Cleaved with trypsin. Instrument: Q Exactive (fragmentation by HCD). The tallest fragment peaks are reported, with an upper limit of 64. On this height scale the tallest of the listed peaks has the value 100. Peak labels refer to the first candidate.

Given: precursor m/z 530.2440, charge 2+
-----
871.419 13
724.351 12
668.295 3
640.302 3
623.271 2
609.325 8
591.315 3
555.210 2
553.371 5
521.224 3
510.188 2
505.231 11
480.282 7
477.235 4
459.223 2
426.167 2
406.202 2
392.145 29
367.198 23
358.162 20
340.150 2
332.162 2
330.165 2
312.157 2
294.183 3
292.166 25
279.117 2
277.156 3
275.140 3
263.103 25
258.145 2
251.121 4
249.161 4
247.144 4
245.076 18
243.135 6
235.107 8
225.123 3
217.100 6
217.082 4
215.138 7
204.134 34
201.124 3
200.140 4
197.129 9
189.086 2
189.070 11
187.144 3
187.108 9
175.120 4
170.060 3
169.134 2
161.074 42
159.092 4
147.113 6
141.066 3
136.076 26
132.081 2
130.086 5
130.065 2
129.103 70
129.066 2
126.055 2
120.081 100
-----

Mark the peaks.
120.081  imm. F
136.076  imm. Y
161.074  a2
187.108  y2-NH3
189.070  b2
204.134  y2
215.138  int EL-CO
217.082  int DE-CO
225.123  int EL-H2O
235.107  int FD-CO
243.135  int EL
245.076  int DE
249.161  int LY-CO
251.121  int MF-CO
263.103  int FD
277.156  int LY
279.117  int MF
292.166  int YK
340.150  int DEL-H2O
358.162  int DEL
367.198  y3
392.145  int FDE
480.282  y4
505.231  int FDEL
521.224  int DELY
591.315  y5-H2O
609.325  y5
724.351  y6
871.419  y7

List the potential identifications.
GMFDELYKG, 99%

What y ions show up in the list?
y2, y3, y4, y5, y6 and y7.

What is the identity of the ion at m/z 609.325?
m/z 609.325: y5, the last 5 residues (ELYKG), charge 1+.

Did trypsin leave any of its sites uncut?
The number of missed sites is 1: after K8.

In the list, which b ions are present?
b2.